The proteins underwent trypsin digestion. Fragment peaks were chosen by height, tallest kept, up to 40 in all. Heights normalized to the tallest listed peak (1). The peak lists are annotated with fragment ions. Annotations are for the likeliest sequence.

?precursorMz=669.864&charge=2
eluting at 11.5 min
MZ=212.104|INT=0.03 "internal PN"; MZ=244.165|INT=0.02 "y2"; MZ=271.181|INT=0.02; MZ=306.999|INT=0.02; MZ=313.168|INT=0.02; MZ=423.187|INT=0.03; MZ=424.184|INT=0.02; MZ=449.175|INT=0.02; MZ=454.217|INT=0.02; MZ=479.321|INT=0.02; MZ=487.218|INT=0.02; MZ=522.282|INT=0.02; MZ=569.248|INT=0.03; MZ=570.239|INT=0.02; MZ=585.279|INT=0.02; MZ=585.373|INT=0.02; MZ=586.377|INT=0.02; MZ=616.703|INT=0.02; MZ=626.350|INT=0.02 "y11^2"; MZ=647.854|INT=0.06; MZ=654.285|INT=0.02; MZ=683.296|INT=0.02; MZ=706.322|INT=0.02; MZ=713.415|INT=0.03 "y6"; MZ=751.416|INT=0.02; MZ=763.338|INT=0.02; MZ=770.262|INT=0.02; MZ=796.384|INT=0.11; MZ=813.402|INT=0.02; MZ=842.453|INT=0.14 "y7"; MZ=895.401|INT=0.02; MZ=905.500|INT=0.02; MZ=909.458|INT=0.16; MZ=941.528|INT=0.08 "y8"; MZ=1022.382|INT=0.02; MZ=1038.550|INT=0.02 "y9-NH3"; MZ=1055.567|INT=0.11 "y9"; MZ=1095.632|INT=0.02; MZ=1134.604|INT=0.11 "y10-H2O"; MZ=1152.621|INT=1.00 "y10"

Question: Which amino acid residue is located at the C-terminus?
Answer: K = lysine.

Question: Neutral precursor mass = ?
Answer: 1337.713 Da, i.e. (m/z − 1.00728) × 2.

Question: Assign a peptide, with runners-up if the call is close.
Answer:
* SVPNVEELNIPK (99%)

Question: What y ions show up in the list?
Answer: y2, y6, y7, y8, y9, y10 and y11.

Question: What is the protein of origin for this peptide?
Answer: Beta/gamma crystallin domain-containing protein 3 (Crybg3, Q80W49), residues 442 to 453.

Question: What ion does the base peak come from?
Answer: For m/z 1152.621, the assignment is y10: the last 10 residues (PNVEELNIPK), charge 1+.

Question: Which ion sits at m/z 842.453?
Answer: Identity of m/z 842.453: y7 - the last 7 residues (EELNIPK), charge 1+.